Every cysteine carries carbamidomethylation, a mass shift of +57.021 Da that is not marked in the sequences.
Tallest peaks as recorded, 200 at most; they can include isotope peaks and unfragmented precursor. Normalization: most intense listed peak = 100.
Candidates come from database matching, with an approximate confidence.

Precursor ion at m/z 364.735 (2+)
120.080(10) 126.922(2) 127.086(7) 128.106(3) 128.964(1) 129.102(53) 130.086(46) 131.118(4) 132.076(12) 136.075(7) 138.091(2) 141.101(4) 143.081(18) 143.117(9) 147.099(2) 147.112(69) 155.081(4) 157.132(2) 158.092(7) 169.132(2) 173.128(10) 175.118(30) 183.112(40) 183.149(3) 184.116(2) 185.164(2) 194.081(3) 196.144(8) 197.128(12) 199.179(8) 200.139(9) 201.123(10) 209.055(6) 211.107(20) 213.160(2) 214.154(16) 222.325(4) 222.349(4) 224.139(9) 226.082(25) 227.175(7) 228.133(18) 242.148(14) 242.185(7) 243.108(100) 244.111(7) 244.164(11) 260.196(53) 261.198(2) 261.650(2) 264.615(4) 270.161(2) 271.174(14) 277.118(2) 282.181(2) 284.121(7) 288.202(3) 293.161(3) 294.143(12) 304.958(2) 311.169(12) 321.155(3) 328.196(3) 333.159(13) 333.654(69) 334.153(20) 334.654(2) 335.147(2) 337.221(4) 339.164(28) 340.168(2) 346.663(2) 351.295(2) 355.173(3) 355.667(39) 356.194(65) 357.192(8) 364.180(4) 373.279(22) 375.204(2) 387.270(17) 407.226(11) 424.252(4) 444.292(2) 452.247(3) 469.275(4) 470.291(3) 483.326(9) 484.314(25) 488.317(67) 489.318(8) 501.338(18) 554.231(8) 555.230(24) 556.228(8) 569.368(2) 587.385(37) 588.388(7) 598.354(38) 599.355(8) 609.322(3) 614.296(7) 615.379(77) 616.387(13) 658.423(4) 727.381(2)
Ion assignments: 147.112 y1 +K, 260.196 y2 +L, 373.279 y3 +I, 501.338 y4 +Q, 228.133 b3 +GGI, 356.194 b4 +Q, 469.275 b5 +I, 129.102 y1-H2O, 130.086 y1-NH3, 242.185 y2-H2O, 483.326 y4-H2O, 484.314 y4-NH3, 339.164 b4-NH3, 452.247 b5-NH3, 200.139 a3, 328.196 a4, 261.198 y2 13C, 340.168 b4-NH3 13C
Ranked matches: {"GGIQILK": "85%"}
Chemical formula: C33H61N9O9; Calculated mass: 727.4592 Da; Share of listed intensity explained: 30%; Cleavages seen: 4 of 6; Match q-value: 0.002; Source protein: Uncharacterized protein (Ppp4r2, Q8BX91)

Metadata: In terms of species, the sample is from Mus musculus. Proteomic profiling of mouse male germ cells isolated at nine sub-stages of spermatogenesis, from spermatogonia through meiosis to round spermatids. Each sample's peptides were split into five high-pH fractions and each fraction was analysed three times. The sample was digested using trypsin. Which instrument and fragmentation? Q Exactive HF and HCD.